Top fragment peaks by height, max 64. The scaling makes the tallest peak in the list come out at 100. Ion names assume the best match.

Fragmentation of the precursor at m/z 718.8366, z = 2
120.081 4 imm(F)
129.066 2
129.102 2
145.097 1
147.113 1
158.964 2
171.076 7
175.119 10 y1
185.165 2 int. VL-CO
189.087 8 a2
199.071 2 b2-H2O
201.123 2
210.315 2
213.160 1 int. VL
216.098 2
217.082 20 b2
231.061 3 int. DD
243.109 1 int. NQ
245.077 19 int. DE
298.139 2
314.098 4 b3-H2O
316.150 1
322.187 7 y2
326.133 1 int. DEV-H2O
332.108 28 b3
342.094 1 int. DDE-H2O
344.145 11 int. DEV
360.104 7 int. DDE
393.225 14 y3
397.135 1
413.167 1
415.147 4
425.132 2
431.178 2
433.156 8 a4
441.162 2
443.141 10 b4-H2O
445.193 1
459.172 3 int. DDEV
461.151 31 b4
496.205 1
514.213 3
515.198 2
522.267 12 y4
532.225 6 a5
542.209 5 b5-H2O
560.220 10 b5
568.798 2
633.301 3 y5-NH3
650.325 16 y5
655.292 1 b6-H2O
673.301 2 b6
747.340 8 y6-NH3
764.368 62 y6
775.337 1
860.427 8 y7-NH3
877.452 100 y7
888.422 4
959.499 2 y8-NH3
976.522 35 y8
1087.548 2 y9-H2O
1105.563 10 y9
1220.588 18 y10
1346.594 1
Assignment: TDDEVLNQEAFR
Match confidence: 0.99
Next best: -
Error: +0.5 ppm
Bond coverage: 10 of 11
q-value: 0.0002
Protein: Putative Rieske 2Fe-2S domain cytochrome b6-f complex iron-sulfur subunit (petC, A0A060HFV1)
Residues the ladder does not order: T1-D2

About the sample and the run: Material from Nitrososphaera viennensis EN76 was analysed. Experimental condition: strain: EN76; material: membrane fraction; medium: freshwater medium with ammonium chloride and pyruvate; setting: continuous bioreactor culture; extract: n-dodecyl-beta-D-maltoside solubilised membrane proteins, gel bands. The protease here was trypsin. Acquired on Q Exactive HF. Fragment m/z values are singly charged equivalents where a charge could be assigned, and as recorded otherwise.